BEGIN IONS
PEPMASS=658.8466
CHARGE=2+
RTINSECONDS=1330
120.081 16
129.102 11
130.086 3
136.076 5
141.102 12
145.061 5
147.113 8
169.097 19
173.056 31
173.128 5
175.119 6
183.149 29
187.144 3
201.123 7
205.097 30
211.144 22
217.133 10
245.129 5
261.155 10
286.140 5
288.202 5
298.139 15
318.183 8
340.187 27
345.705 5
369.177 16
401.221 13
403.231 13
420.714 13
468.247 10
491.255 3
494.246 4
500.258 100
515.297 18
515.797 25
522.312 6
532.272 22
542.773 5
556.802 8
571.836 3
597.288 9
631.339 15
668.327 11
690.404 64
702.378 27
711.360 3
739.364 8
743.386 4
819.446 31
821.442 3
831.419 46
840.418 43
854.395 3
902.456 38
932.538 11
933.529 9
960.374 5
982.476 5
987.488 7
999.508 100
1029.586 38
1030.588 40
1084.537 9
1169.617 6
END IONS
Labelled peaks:
| m/z | ion |
|---|---|
| 120.08 | imm. F |
| 129.10 | y1-18 |
| 130.09 | y1-17 |
| 141.10 | int PA-28 |
| 147.11 | y1 |
| 169.10 | int PA |
| 183.15 | int LP-28 |
| 205.10 | b2 |
| 211.14 | int LP |
| 261.16 | y2 |
| 298.14 | int PAE |
| 318.18 | b3 |
| 369.18 | int PAEA |
| 403.23 | y4 |
| 468.25 | int PAEAV |
| 491.26 | y10-18^2 |
| 500.26 | y10^2 |
| 532.27 | y5 |
| 556.80 | y11^2 |
| 597.29 | int PAEAVE |
| 631.34 | y6 |
| 702.38 | y7 |
| 831.42 | y8 |
| 902.46 | y9 |
| 982.48 | y10-17 |
| 999.51 | y10 |
| 1169.62 | y12 |
Sequence: FGLPAEAVEAANK
Conf.: 99%
Close rivals: none
Modifications: none; Formula: C59H93N15O19; Theoretical neutral mass: 1315.6772 Da; Backbone bonds with an ion: 11 of 12; Neutral mass: 1315.679 Da; Residues whose order the peaks leave open: none

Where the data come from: The sample was taken from Homo sapiens. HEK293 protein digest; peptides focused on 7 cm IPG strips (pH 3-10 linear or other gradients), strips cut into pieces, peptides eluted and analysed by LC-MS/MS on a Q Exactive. Experimental condition: run type: fraction series; strain: HEK293; material: cells; fraction: 09. Acquired with HCD fragmentation.